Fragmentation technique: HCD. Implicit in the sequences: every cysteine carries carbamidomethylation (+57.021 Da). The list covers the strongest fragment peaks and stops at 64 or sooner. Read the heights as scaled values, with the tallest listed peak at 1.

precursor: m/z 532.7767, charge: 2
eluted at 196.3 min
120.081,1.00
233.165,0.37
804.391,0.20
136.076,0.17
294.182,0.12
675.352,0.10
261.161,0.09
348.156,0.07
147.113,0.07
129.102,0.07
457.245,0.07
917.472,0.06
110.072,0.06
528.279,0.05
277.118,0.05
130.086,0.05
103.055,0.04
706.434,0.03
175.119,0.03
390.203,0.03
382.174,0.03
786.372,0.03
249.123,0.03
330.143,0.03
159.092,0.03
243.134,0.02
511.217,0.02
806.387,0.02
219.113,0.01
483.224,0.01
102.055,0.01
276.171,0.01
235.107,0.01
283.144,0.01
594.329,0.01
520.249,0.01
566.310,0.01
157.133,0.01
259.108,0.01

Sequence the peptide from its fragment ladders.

Precursor neutral mass is 1063.539 Da (m/z 532.7767, charge state 2+).

The y ladder begins at 19.018 (water plus a proton) and is read from the C-terminus:
y1 147.113: +128.095 = K
y2 294.182: +147.069 = F
y3 457.245: +163.063 = Y
y4 528.279: +71.034 = A
y5 675.352: +147.073 = F
y6 804.391: +129.039 = tentatively E
y7 917.472: +113.081 = L/I
Mass difference, last y ion to MH+: 147.07 = F

The b series is read from the N-terminus and starts from a proton (1.007):
b2 261.161: +260.154 = possibly F + L/I (order not shown)
b3 390.203: +129.042 = tentatively E

That gives FL[gap 129.042]FAYFK; these steps do not settle the rest. L is written for L/I.

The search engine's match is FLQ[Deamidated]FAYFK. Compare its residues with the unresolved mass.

129.042 = Q[Deamidated] (calculated 129.043)
Total: 1063.538 Da calculated, 1063.539 Da from the precursor.

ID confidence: 99%
Labelled peaks: 120.081: immonium F, 129.102: y1-H2O+, 130.086: y1-NH3+, 136.076: immonium Y, 147.113: y1+, 219.113: int(FA), 233.165: a2+, 235.107: int(AY), 243.134: int(LQ[Deamidated]), 249.123: int(Q[Deamidated]F-CO), 261.161: b2+, 276.171: y2-H2O+, 277.118: int(Q[Deamidated]F), 294.182: y2+, 348.156: int(Q[Deamidated]FA), 382.174: int(FAY), 390.203: b3+, 457.245: y3+, 511.217: int(Q[Deamidated]FAY), 520.249: b4-NH3+, 528.279: y4+, 675.352: y5+, 804.391: y6+, 917.472: y7+